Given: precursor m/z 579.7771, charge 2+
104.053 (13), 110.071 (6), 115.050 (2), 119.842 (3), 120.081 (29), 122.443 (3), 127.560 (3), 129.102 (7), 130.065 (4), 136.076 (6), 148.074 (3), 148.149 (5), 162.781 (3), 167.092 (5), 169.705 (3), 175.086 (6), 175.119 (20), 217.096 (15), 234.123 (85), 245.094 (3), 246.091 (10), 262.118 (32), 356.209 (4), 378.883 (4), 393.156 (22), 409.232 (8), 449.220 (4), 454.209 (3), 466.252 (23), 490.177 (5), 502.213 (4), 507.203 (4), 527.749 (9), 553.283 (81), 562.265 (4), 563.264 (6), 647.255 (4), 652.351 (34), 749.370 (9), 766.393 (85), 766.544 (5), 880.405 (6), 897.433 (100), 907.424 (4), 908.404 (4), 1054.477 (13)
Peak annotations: 104.053 -> imm M, 110.071 -> imm H, 120.081 -> imm F, 175.119 -> y1, 234.123 -> a2, 245.094 -> b2-NH3, 246.091 -> internal MN, 262.118 -> b2, 393.156 -> b3, 409.232 -> y3, 449.220 -> y8²⁺, 466.252 -> y4, 490.177 -> b4-NH3, 507.203 -> b4, 553.283 -> y5, 652.351 -> y6, 749.370 -> y7-NH3, 766.393 -> y7, 880.405 -> y8-NH3, 897.433 -> y8
Possible peptides:
1. NFMNVSGPHR, probability 0.99
Modifications: none; Chemical formula: C49H75N17O14S; Calculated mass: 1157.5400 Da; Matched intensity: 82%; Bond coverage: 7 of 9; Order taken from the database: N1-F2, P8-H9

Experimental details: The digestion used trypsin. MS/MS acquired on Orbitrap Fusion Lumos.